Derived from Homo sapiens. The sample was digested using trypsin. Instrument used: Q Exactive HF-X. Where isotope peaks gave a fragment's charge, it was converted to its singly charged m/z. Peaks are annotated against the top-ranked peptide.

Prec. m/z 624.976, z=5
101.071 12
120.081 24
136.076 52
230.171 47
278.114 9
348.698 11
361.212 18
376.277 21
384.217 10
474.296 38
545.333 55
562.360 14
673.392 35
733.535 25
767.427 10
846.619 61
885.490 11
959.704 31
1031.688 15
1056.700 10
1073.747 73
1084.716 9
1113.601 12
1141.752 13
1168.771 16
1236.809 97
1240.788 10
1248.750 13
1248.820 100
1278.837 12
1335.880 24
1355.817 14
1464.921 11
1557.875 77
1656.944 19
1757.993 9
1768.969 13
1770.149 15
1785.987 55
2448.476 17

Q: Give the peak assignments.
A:
101.071,imm(Q)
136.076,imm(Y)
230.171,intact tag
278.114,int(YN)
361.212,b1
376.277,y1
474.296,b2
545.333,b3
673.392,b4
733.535,y2
846.619,y3
885.490,int(PLK(tmt)DSD)
959.704,y4
1073.747,y5
1236.809,y6
1240.788,b7
1335.880,y7
1355.817,b8
1464.921,y8
1557.875,b10
1656.944,b11
1757.993,a12
1768.969,b12-NH3
1785.987,b12
2448.476,y15

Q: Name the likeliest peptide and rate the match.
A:
  (tmt)-MLAQPLK(tmt)DSDVEVYNIIK(tmt)K(tmt) [99%]